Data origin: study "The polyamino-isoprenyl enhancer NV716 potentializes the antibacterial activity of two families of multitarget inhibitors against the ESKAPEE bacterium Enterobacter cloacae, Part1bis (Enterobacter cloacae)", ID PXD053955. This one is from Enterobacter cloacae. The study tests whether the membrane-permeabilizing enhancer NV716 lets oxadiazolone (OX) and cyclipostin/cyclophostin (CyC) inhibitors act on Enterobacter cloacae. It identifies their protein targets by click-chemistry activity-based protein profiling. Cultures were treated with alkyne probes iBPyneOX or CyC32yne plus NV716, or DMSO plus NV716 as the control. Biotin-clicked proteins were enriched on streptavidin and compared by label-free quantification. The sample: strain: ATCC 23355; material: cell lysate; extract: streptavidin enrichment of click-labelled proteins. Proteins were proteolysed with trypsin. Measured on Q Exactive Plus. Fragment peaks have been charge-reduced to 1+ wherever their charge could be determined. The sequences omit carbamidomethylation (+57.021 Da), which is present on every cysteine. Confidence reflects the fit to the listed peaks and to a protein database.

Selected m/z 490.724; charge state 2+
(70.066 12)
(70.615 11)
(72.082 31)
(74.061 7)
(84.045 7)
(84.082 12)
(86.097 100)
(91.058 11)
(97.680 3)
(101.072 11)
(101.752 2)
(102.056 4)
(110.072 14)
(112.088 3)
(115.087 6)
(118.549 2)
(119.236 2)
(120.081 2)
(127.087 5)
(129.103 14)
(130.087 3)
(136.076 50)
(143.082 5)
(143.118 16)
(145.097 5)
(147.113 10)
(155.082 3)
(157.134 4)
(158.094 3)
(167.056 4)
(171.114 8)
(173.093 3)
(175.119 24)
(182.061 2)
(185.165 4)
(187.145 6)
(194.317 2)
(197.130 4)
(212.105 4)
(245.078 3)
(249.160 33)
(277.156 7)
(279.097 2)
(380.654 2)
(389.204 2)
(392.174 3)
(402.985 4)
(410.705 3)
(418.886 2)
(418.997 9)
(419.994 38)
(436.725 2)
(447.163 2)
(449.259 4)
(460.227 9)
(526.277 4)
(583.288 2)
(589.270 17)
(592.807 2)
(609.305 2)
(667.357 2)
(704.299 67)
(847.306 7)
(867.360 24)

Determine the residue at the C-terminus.
Residue: arginine (R).

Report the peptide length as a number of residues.
Residues: 8.

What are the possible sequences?
LYDENGNR, 99%

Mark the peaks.
y(1) 175.119, y(4) 460.227, y(5) 589.270, y(6) 704.299, y(7) 867.360, b(2) 277.156, y(1)-NH3 158.094, a(2) 249.160, DE internal 245.078, YD internal 279.097, E-H2O immonium 84.045, L/I immonium 86.097, E immonium 102.056, R-NH3 immonium 112.088, Y immonium 136.076

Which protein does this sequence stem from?
DUF523 and DUF1722 domain-containing protein (DN595_03130, A0AB37VMY9), residues 117 to 124; it is shared, with other genes numbering 7.

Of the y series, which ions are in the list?
y1, y4, y5, y6 and y7.

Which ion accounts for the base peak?
m/z 86.097: L/I immonium, the immonium ion of leucine or isoleucine.